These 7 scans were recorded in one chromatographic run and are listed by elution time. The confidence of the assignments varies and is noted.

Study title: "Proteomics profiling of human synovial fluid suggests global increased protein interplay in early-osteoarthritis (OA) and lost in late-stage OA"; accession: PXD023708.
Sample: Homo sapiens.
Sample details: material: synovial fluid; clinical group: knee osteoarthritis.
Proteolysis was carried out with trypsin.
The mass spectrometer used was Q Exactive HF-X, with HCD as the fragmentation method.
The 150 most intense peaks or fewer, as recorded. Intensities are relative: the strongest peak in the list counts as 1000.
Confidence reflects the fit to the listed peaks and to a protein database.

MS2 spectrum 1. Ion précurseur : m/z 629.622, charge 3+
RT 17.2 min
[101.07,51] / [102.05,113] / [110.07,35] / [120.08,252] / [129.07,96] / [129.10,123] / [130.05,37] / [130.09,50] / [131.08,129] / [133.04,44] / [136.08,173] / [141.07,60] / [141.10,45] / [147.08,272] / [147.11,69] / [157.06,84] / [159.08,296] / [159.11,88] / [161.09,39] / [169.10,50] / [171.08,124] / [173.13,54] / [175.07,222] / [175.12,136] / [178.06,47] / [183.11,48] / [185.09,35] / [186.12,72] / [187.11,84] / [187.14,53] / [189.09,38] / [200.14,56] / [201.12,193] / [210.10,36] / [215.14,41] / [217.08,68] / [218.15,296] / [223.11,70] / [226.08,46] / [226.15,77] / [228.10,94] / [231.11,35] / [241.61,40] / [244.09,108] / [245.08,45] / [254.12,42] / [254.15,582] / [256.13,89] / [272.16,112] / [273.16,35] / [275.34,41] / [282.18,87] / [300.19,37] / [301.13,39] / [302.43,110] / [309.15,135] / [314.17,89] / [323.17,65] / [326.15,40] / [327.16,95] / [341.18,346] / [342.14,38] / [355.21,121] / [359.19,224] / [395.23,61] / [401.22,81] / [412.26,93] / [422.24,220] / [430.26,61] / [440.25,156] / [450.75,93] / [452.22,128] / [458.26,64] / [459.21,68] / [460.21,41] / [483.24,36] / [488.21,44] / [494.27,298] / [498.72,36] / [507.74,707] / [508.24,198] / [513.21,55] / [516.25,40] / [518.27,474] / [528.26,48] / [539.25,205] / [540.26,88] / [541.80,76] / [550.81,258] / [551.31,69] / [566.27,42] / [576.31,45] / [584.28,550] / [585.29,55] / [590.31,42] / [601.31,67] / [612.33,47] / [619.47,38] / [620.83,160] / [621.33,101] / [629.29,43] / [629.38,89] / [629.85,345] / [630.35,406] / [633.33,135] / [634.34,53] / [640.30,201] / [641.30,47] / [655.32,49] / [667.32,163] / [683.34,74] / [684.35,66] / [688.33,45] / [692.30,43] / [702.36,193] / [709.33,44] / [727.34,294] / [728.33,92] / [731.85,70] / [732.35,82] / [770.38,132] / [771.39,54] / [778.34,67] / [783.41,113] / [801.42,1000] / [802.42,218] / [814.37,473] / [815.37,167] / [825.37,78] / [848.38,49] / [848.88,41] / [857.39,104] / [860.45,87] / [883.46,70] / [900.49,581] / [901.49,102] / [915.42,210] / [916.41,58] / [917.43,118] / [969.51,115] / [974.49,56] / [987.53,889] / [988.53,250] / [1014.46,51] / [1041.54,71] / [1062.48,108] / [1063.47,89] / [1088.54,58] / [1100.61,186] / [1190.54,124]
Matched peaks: 175.12 = y1 +R | 452.22 = y3 +YN | 539.25 = y4 +S | 640.30 = y5 +T | 727.34 = y6 +S | 814.37 = y7 +S | 915.42 = y8 +T | 1062.48 = y9 +F | 1190.54 = y10 +Q | 688.33 = y11²⁺ +K(+57.02) | 731.85 = y12²⁺ +S | 175.07 = b2 +SS | 825.37 = b7 | 709.33 = y6-H2O | 848.38 = y14-NH3²⁺ | 157.06 = b2-H2O | 244.09 = b3-H2O | 147.08 = a2 | 101.07 = Imm-Q | 120.08 = Imm-F | 136.08 = Imm-Y | 540.26 = y4+i | 641.30 = y5+i | 732.35 = y12²⁺+i | 815.37 = y7+i | 848.88 = y14-NH3²⁺+i
Possible peptides:
#1 SSSYSK(+57.02)QFTSSTSYNR	medium, 75%

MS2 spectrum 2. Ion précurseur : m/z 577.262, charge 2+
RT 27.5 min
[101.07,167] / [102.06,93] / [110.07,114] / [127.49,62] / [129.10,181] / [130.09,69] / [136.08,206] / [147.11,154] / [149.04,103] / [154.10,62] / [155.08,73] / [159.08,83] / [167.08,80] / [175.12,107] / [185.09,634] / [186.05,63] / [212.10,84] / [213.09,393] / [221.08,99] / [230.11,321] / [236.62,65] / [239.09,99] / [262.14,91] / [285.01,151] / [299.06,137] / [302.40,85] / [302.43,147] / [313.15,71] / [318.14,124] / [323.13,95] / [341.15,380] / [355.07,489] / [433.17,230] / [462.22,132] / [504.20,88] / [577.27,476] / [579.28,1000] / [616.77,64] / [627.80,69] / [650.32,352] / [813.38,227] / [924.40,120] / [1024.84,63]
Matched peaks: 147.11 = y1 +K | 262.14 = y2 +D | 579.28 = y5 +PGY | 650.32 = y6 +A | 813.38 = y7 +Y | 213.09 = b2 +(+26.02)-DA | 341.15 = b3 +Q | 504.20 = b4 +Y | 129.10 = y1-H2O | 130.09 = y1-NH3 | 924.40 = y8-NH3 | 462.22 = y8-H2O²⁺ | 323.13 = b3-H2O | 185.09 = a2 | 313.15 = a3 | 155.08 = int(PG) | 318.14 = int(PGY) | 433.17 = int(PGYD) | 101.07 = Imm-Q | 136.08 = Imm-Y
Possible peptides:
#1 (+26.02)-DAQYAPGYDK	fairly high, 85%

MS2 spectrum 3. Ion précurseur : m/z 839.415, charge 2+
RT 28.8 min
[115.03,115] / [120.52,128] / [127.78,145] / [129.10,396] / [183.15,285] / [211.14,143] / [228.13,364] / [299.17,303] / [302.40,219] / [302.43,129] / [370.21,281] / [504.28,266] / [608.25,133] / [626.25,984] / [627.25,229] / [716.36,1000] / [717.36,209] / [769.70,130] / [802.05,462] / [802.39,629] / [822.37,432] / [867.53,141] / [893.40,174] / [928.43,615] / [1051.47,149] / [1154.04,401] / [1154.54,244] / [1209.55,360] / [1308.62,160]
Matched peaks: 626.25 = y5 | 822.37 = y7 +PV | 1209.55 = y12 | 1308.62 = y13 +V | 228.13 = b2 +VQ | 299.17 = b3 +A | 370.21 = b4 +A | 627.25 = y5+i
Possible peptides:
#1 VQAAVGTSAAPVPSDNH(+57.02)	low, 55%
#2 VQAAVGTSAAPVPSD(+57.02)NH	very low, 15%
These differ only in where the modification sits.

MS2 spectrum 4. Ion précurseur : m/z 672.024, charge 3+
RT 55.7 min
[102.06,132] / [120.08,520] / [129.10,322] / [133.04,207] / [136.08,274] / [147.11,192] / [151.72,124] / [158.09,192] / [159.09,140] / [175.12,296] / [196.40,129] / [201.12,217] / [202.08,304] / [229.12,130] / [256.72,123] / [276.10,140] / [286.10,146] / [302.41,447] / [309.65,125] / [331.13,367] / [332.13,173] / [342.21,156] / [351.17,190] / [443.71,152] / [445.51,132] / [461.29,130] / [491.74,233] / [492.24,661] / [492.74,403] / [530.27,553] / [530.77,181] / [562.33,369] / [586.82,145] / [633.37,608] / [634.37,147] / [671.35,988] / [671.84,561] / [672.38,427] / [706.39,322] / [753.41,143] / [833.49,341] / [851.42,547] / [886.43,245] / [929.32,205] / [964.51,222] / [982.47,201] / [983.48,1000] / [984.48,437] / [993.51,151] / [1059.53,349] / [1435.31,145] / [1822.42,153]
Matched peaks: 175.12 = y1 +R | 562.33 = y4 +TTK(+57.02) | 633.37 = y5 +A | 833.49 = y7 +SL | 993.51 = y8 +C(+57.02) | 229.12 = b2 +VE | 342.21 = b3 +L | 706.39 = b6 +LHN | 158.09 = y1-NH3 | 201.12 = a2 | 102.06 = Imm-E | 120.08 = Imm-F | 133.04 = Imm-C(cam) | 634.37 = y5+i
Possible peptides:
#1 VELLHNPAFC(+57.02)SLATTK(+57.02)R	medium, 70%

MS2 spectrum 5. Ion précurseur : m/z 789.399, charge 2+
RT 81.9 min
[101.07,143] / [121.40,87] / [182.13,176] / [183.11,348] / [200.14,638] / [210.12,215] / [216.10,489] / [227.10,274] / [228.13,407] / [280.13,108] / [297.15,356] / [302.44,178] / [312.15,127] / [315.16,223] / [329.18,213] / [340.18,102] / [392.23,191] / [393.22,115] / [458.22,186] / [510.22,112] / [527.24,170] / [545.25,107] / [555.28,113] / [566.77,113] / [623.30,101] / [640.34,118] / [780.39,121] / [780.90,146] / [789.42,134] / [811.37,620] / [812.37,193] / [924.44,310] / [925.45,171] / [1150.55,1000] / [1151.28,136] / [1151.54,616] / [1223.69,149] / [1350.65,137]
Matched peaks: 811.37 = y7 | 924.44 = y8 +L | 527.24 = y9²⁺ +E | 1150.55 = y10 +P | 1350.65 = y12 +SL | 228.13 = b2 +QV | 315.16 = b3 +S | 566.77 = y10-H2O²⁺ | 623.30 = y11-H2O²⁺ | 210.12 = b2-H2O | 297.15 = b3-H2O | 101.07 = a1 | 200.14 = a2 | 780.39 = parent-H2O²⁺ | 227.10 = int(PE) | 340.18 = int(LPE) | 812.37 = y7+i
Possible peptides:
#1 QVSLPELPGEYSMK	fairly high, 90%

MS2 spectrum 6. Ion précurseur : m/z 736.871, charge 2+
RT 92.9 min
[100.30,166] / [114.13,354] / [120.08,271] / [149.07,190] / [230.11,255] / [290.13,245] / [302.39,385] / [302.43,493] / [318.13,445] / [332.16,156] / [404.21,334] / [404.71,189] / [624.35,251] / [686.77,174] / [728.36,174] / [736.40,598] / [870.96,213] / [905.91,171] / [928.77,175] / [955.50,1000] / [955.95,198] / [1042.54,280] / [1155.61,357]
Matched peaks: 624.35 = y6 | 955.50 = y9 +PFS | 1042.54 = y10 +S | 1155.61 = y11 +L | 318.13 = b2 +WM | 290.13 = a2 | 728.36 = parent-NH3²⁺ | 332.16 = int(MLS) | 120.08 = Imm-F
Possible peptides:
#1 WMLSPFSPPSPAR	fairly high, 90%

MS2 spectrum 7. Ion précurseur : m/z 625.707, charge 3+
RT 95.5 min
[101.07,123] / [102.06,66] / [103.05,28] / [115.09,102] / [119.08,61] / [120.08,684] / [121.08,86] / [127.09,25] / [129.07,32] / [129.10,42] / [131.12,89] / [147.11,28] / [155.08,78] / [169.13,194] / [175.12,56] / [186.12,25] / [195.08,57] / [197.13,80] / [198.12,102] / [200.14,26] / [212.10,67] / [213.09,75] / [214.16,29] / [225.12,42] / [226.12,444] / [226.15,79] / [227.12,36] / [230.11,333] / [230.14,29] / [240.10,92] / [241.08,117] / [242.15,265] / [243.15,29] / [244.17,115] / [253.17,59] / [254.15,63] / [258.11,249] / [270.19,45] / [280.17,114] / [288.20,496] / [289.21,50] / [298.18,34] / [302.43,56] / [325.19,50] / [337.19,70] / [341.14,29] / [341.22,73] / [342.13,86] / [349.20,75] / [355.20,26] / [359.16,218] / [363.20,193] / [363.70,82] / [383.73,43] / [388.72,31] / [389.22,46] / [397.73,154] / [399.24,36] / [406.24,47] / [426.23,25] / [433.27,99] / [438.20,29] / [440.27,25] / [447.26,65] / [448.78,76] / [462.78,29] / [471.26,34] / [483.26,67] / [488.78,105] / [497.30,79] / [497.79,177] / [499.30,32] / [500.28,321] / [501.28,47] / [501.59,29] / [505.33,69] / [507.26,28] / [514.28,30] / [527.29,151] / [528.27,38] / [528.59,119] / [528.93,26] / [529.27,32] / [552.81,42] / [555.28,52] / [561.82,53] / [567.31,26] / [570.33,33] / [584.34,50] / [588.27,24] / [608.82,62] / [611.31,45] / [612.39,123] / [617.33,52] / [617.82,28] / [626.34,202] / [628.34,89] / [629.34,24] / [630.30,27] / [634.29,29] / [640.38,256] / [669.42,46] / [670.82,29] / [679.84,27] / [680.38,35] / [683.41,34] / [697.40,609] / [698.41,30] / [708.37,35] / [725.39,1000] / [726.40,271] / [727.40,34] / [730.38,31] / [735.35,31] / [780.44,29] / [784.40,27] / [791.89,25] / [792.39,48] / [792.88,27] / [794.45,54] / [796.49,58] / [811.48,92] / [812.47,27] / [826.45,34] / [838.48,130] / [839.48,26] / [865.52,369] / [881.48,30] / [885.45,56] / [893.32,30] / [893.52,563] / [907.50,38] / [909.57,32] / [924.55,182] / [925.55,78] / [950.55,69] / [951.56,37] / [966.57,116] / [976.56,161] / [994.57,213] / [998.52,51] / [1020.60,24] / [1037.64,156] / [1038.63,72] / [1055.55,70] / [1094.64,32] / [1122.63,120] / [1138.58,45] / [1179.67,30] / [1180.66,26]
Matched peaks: 175.12 = y1 +R | 288.20 = y2 +L | 500.28 = y4 +PD | 628.34 = y5 +Q | 725.39 = y6 +P | 363.20 = y6²⁺ | 838.48 = y7 +L | 1179.67 = y10 +DLL | 242.15 = b2 +LQ | 341.22 = b3 +V | 406.24 = b7²⁺ | 924.55 = b8 +L | 462.78 = b8²⁺ | 1037.64 = b9 +L | 270.19 = y2-H2O | 483.26 = y4-NH3 | 611.31 = y5-NH3 | 708.37 = y6-NH3 | 225.12 = b2-NH3 | 1020.60 = b9-NH3 | 214.16 = a2 | 341.14 = int(QPD) | 438.20 = int(PQPD) | 471.26 = int(LGK(+57.02)D) | 101.07 = Imm-Q | 243.15 = b2+i | 289.21 = y2+i | 363.70 = y6²⁺+i | 501.28 = y4+i | 726.40 = y6+i | 727.40 = y6+2i | 925.55 = b8+i | 1038.63 = b9+i
Possible peptides:
#1 LQVLGK(+57.02)DLLLPQPDLR	medium, 65%
#2 LQVLGKD(+57.02)LLLPQPDLR	very low, 5%
These differ only in where the modification sits.